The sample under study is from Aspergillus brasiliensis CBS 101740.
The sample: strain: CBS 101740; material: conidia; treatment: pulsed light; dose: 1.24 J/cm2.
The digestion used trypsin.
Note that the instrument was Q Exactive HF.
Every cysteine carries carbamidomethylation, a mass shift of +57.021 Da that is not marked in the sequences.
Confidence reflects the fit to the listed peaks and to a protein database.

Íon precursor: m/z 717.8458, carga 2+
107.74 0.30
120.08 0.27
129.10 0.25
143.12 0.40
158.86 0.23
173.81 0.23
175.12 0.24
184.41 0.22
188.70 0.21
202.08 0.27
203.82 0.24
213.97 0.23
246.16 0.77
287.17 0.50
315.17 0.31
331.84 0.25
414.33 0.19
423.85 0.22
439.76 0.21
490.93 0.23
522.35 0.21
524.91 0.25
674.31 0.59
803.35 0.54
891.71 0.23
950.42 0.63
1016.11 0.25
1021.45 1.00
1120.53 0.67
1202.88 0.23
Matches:
  GSGIVAFESPEDAR - high, 99%
Mods: none
Elemental formula: C61H95N17O23
Theoretical neutral mass: 1433.6787 Da
Error: -1.1 ppm
Matched intensity: 56%
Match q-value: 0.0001
From protein: RRM domain-containing protein (ASPBRDRAFT_121603, A0A1L9UNF0)
Precursor neutral mass: 1433.677 Da
Matched peaks:
107.74 0.30 (unassigned)
120.08 0.27 (immonium F)
129.10 0.25 (unassigned)
143.12 0.40 (unassigned)
158.86 0.23 (unassigned)
173.81 0.23 (unassigned)
175.12 0.24 (y1)
184.41 0.22 (unassigned)
188.70 0.21 (unassigned)
202.08 0.27 (b3)
203.82 0.24 (unassigned)
213.97 0.23 (unassigned)
246.16 0.77 (y2)
287.17 0.50 (a4)
315.17 0.31 (b4)
331.84 0.25 (unassigned)
414.33 0.19 (unassigned)
423.85 0.22 (unassigned)
439.76 0.21 (unassigned)
490.93 0.23 (unassigned)
522.35 0.21 (unassigned)
524.91 0.25 (unassigned)
674.31 0.59 (y6)
803.35 0.54 (y7)
891.71 0.23 (unassigned)
950.42 0.63 (y8)
1016.11 0.25 (unassigned)
1021.45 1.00 (y9)
1120.53 0.67 (y10)
1202.88 0.23 (unassigned)